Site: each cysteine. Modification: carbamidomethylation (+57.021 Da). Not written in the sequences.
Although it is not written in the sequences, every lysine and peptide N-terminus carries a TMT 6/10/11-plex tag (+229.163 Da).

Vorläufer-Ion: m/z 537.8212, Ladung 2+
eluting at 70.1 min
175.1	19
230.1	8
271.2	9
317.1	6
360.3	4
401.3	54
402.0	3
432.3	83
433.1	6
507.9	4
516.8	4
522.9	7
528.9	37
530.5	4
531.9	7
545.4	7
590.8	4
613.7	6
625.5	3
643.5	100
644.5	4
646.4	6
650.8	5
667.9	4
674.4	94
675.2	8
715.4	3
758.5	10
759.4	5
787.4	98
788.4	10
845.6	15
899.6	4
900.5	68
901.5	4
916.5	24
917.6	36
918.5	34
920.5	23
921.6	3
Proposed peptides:
#1 SVEEILR (40%)
#2 SVEELLR (40%)
#3 SLEDLLR (5%)
Ion assignments, assuming the first:
175.1: y1
271.2: y2-NH3
317.1: b1
401.3: y3
528.9: precursor-H2O^2+
530.5: y4
545.4: b3
646.4: a4
674.4: b4
675.2: b4 isotope
758.5: y6
787.4: b5
788.4: b5 isotope
900.5: b6
901.5: b6 isotope

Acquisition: In terms of species, the sample is from Homo sapiens. The proteins were cleaved with trypsin. Spectra were recorded on Orbitrap Fusion Lumos using CID fragmentation. MS2 resolution: low (0.5 m/z tolerance).